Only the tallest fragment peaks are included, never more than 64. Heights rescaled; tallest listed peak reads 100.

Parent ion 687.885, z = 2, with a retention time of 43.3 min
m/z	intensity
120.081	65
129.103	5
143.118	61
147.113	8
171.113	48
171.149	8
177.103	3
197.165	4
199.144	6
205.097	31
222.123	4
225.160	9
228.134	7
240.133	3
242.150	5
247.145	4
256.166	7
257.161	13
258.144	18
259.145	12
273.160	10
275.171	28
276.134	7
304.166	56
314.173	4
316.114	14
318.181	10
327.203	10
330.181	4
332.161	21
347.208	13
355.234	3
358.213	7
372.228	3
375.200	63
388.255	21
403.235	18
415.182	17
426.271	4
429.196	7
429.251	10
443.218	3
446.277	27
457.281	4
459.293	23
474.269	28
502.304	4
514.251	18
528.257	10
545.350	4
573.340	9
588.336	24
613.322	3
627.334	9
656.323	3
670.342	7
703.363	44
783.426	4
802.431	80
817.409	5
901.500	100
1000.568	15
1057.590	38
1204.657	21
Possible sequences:
1. AVFGVVVDEAIQK (high, 99%)
Modifications: none; Calculated monoisotopic mass: 1373.7555 Da; Bond coverage: 11 of 12; Residues whose order the peaks leave open: A1-V2
Ion assignments: 120.081 immonium F, 129.103 y1-H2O, 143.118 a2, 147.113 y1, 171.113 b2, 171.149 int VV-CO, 177.103 int FG-CO, 199.144 int VV, 205.097 int FG, 242.150 int IQ, 247.145 int VF, 256.166 int GVV, 257.161 y2-H2O, 258.144 y2-NH3, 275.171 y2, 304.166 int VFG, 314.173 int VVD, 316.114 int DEA, 318.181 b3, 347.208 a4, 355.234 int GVVV, 375.200 b4, 388.255 y3, 403.235 int VFGV, 415.182 int VDEA, 429.196 int DEAI, 446.277 a5, 459.293 y4, 474.269 b5, 573.340 b6, 588.336 y5, 703.363 y6, 802.431 y7, 901.500 y8, 1000.568 y9, 1057.590 y10, 1204.657 y11

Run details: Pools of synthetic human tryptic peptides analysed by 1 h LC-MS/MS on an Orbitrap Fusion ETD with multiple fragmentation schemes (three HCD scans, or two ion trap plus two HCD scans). Sample details: run type: standard. Fragmentation type: HCD. No biological sample was used; the peptides were synthesised.